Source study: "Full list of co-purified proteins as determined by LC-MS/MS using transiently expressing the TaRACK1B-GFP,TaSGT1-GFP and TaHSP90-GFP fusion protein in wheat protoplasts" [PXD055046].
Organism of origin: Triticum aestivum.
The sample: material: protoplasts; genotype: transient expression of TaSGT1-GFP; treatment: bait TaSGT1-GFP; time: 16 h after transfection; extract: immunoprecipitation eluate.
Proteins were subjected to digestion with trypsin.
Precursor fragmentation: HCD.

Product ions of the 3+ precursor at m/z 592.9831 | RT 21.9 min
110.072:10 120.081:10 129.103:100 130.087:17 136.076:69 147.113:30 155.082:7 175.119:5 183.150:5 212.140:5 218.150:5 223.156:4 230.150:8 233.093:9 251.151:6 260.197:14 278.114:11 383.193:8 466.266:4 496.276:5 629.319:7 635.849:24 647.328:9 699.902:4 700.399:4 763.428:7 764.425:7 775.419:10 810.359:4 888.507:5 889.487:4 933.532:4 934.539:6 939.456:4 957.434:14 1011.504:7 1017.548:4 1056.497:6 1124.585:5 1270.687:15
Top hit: KEM[+15.9949]TRILELEEELK
Confidence: very likely
Molecular formula: C76H133N19O27S
Error: -3.6 ppm
Explained intensity: 43%
Backbone bonds with an ion: 6 of 13
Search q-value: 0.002
Protein: Uncharacterized protein (A0A3B6LIE7)
Residues: 152-165
Organism: Triticum aestivum
Measured neutral mass: 1775.927 Da
Peaks accounted for:
- y1-H2O, 129.103
- y1-NH3, 130.087
- y1, 147.113
- a2, 230.150
- y2, 260.197
- y5-H2O, 629.319
- y5, 647.328
- b6, 775.419
- b7, 888.507
- b8, 1017.548